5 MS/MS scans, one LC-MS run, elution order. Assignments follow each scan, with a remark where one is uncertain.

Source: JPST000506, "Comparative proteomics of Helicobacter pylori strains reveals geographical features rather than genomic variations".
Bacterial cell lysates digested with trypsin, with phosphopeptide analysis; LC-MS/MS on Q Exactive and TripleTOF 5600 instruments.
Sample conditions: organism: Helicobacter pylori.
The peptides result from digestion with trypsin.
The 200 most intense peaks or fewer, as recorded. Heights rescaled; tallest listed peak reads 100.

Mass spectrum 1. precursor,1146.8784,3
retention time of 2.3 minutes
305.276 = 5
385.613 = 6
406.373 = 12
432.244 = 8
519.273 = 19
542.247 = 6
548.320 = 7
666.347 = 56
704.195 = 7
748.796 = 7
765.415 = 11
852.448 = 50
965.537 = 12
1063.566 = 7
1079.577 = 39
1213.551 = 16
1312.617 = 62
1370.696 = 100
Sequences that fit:
1. VTHPISEDYGNVFEYGM(ox)IYQNLSVFSGLDK, 90%
Peak labels: y4 432.24 | y5 519.27 | y6 666.35 | y7 765.42 | y8 852.45 | y9 965.54 | y10 1079.58 | y12 1370.70 | b5 548.32 | b11 1213.55 | b12 1312.62 | int PISED 542.25

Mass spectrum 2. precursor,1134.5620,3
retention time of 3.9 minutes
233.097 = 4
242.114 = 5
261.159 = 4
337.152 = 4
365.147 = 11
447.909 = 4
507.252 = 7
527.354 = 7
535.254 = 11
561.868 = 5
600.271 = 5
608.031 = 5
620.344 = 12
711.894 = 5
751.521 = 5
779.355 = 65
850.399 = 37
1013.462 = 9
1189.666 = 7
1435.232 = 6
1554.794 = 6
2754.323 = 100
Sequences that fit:
1. GISGGYLPLSALLTHNEIYNQFYAPYEENK, 60%
Peak labels: y2 261.16 | y6 779.36 | y7 850.40 | y8 1013.46 | y23 2754.32 | b6 535.25 | int SGGY 365.15

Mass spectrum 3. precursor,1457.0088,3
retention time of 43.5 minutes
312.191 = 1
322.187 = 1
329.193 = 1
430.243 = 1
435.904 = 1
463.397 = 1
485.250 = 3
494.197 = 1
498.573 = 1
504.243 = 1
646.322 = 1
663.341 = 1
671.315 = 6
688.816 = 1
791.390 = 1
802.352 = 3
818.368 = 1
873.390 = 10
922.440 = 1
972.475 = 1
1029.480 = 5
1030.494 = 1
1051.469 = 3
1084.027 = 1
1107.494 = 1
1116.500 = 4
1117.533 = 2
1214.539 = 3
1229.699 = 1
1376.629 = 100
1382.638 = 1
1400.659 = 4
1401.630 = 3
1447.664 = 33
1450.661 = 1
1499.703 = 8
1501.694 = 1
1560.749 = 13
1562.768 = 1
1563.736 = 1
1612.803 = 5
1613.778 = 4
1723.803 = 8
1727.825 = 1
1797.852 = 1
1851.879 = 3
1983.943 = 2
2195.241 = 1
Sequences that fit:
1. KLEEYGAMEYSVVINASASDSAAMQYLAPYSGVAMGEYFR, 90%
Peak labels: y2 322.19 | y3 485.25 | y5 671.32 | y6 802.35 | y7 873.39 | y9 1029.48 | y10 1116.50 | y12 1376.63 | y12 2+ 688.82 | y13 1447.66 | y14 1560.75 | y15 1723.80 | y16 1851.88 | b5 663.34 | b7 791.39 | b8 922.44 | b9 1051.47 | b10 1214.54 | b13 1499.70 | b14 1612.80 | b16 1797.85 | b12-H2O 1382.64 | int PYSGV 504.24

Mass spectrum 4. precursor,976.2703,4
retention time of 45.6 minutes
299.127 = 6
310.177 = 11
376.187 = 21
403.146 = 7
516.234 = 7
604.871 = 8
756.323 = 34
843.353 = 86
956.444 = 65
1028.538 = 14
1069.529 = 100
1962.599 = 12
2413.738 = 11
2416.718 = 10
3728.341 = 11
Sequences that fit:
1. LDFLQSATGLILALFMIAHMFLVSSILISDEAMYK, 60%
Peak labels: y2 310.18 | y6 756.32 | y7 843.35 | y8 956.44 | y9 1069.53 | b3 376.19 | b10-H2O 1028.54 | int SDEA 403.15

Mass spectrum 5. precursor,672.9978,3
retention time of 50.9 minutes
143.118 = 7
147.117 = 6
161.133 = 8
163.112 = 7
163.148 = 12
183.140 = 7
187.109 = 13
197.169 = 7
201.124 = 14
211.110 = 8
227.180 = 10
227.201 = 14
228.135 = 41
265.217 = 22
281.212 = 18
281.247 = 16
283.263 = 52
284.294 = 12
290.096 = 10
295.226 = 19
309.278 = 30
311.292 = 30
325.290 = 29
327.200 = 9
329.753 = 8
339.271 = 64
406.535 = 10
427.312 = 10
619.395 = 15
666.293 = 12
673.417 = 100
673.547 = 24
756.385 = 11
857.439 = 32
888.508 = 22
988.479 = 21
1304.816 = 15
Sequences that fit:
1. VQVMGIDAGGTMTDTFFVK, 90%
Peak labels: y6 756.39 | y7 857.44 | y8 988.48 | b2 228.14 | b3 327.20 | b2-NH3 211.11